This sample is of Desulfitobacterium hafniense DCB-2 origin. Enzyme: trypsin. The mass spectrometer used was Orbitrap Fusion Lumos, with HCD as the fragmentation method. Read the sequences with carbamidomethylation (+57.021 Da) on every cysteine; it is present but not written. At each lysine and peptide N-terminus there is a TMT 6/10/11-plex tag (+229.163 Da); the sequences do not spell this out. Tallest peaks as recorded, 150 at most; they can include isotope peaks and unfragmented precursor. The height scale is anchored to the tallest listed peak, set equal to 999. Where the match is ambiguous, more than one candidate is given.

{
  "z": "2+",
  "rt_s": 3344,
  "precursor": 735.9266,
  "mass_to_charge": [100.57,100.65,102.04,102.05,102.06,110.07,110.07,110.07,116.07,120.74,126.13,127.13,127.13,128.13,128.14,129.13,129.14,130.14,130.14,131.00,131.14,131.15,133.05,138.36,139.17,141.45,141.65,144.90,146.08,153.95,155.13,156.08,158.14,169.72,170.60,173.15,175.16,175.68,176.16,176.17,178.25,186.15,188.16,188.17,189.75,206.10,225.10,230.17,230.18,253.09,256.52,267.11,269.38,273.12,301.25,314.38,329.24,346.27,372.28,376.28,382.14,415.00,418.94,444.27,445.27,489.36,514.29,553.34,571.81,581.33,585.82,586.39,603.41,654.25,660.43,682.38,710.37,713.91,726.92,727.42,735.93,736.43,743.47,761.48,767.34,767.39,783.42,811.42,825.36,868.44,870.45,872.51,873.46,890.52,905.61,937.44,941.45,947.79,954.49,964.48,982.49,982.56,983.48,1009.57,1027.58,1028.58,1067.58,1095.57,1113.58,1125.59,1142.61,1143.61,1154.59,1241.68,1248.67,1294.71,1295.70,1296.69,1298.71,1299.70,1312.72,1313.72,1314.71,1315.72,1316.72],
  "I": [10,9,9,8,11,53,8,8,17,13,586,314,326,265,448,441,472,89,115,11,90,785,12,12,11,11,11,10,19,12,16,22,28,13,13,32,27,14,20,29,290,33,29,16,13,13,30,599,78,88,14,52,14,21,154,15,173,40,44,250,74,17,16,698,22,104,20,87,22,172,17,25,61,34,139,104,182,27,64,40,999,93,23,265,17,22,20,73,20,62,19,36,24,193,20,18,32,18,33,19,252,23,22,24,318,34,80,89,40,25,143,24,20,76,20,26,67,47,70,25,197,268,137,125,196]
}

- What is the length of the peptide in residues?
  9 residues in total.

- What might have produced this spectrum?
  VDHETGNIK
Probability: 99%
Competing matches: none close

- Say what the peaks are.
  imm E = 102.06, imm H = 110.07, reporter ion = 126.13, reporter ion = 127.13, reporter ion = 127.13, reporter ion = 128.13, reporter ion = 128.14, reporter ion = 129.13, reporter ion = 129.14, reporter ion = 130.14, reporter ion = 130.14, reporter ion = 131.14, reporter ion = 131.15, int DH-CO = 225.10, intact tag = 230.17, int DH = 253.09, int HE = 267.11, int TGN = 273.12, a1 = 301.25, b1 = 329.24, y1 = 376.28, int DHE = 382.14, b2 = 444.27, b2 13C = 445.27, y2 = 489.36, y7 2+ = 514.29, a3 = 553.34, y8 2+ = 571.81, b3 = 581.33, y3-NH3 = 586.39, y3 = 603.41, y4 = 660.43, a4 = 682.38, b4 = 710.37, parent-H2O 2+ = 726.92, parent-H2O 2+ 13C = 727.42, parent 2+ = 735.93, parent 2+ 13C = 736.43, y5-H2O = 743.47, y5 = 761.48, a5 = 783.42, b5 = 811.42, b6 = 868.44, y6-H2O = 872.51, y6 = 890.52, a7 = 954.49, b7-H2O = 964.48, b7 = 982.49, b7 13C = 983.48, y7-H2O = 1009.57, y7 = 1027.58, y7 13C = 1028.58, a8 = 1067.58, b8 = 1095.57, y8-NH3 = 1125.59, y8 = 1142.61, y8 13C = 1143.61

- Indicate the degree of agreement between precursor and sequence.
  The deviation from the calculated m/z of 735.9195 is +9.7 ppm.